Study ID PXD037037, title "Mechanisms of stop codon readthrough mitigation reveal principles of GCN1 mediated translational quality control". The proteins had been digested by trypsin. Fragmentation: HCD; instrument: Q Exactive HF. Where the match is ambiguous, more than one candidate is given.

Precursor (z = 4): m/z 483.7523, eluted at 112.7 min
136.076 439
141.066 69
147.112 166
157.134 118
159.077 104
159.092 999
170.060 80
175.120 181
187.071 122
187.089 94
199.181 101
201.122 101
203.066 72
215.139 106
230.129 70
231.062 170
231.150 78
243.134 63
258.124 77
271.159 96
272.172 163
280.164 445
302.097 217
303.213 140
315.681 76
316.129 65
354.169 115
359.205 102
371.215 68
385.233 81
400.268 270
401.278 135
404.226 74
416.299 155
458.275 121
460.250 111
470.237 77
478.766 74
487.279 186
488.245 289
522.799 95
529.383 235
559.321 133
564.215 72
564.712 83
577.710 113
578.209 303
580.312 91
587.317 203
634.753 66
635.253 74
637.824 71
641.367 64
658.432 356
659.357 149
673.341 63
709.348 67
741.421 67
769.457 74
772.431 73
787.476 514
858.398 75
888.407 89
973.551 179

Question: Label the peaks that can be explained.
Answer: {"147.112": "y(1)", "159.077": "int AD-CO", "159.092": "immonium W", "187.071": "int AD", "203.066": "int DD-CO", "215.139": "int EL-CO", "230.129": "int AW-CO", "231.062": "int DD", "243.134": "int EL", "258.124": "int AW", "302.097": "int ADD", "303.213": "y(2)", "316.129": "int WE", "359.205": "b(3)", "385.233": "y(6)-H2O(2+)", "416.299": "y(3)", "460.250": "a(4)", "470.237": "b(4)-H2O", "478.766": "y(7)-NH3(2+)", "487.279": "y(7)(2+)", "488.245": "b(4)", "522.799": "y(8)(2+)", "529.383": "y(4)", "559.321": "a(5)", "580.312": "y(9)(2+)", "587.317": "b(5)", "637.824": "y(10)(2+)", "658.432": "y(5)", "673.341": "y(11)(2+)", "769.457": "y(6)-H2O", "787.476": "y(6)", "888.407": "b(8)", "973.551": "y(7)"}

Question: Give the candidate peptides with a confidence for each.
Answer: TTREVADDAWEELLRK, 99%